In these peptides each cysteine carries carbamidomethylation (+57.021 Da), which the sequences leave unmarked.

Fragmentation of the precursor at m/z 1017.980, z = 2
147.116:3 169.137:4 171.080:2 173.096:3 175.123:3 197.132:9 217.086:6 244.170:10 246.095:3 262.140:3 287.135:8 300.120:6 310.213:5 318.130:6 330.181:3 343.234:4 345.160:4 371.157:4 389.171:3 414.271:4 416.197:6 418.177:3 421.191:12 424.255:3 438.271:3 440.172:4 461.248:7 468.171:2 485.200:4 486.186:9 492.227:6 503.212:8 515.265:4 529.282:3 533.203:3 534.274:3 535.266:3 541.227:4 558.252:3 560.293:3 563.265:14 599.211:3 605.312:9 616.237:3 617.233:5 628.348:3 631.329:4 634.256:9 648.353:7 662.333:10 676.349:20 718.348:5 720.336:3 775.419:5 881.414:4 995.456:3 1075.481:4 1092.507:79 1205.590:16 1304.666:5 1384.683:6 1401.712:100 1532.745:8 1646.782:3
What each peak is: 461.248 = y4 | 718.348 = y7 | 881.414 = y8 | 995.456 = y9 | 1092.507 = y10 | 1205.590 = y11 | 1304.666 = y12 | 1401.712 = y13 | 1532.745 = y14 | 1646.782 = y15 | 217.086 = b2 | 318.130 = b3 | 389.171 = b4 | 503.212 = b5 | 634.256 = b6 | 1075.481 = y10-NH3 | 1384.683 = y13-NH3 | 300.120 = b3-H2O | 371.157 = b4-H2O | 485.200 = b5-H2O | 486.186 = b5-NH3 | 616.237 = b6-H2O | 617.233 = b6-NH3 | 287.135 = int TAN | 310.213 = int PVL | 418.177 = int TANM | 424.255 = int VLPN
Match: TDTANMPVLPNYGAEQGTR
Estimated confidence: near certain, 99%
Elemental formula: C85H135N25O31S
Theoretical neutral mass: 2033.9477 Da
Bonds covered: 12 of 18
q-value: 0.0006
Precursor neutral mass: 2033.945 Da
Order not shown by the fragments: T1-D2, G13-E15, Q16-R19

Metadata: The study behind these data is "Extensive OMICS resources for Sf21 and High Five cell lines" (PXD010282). The study's record names Spodoptera frugiperda and Trichoplusia ni. Sample details: strain: Sf21; material: cells; extract: tryptic peptides, high pH reversed-phase prefractionated; method: MaxQuant Andromeda peak list, HCD FTMS. enzyme=trypsin. The peak lists were processed by MaxQuant, which moves fragments of known charge to their 1+ m/z.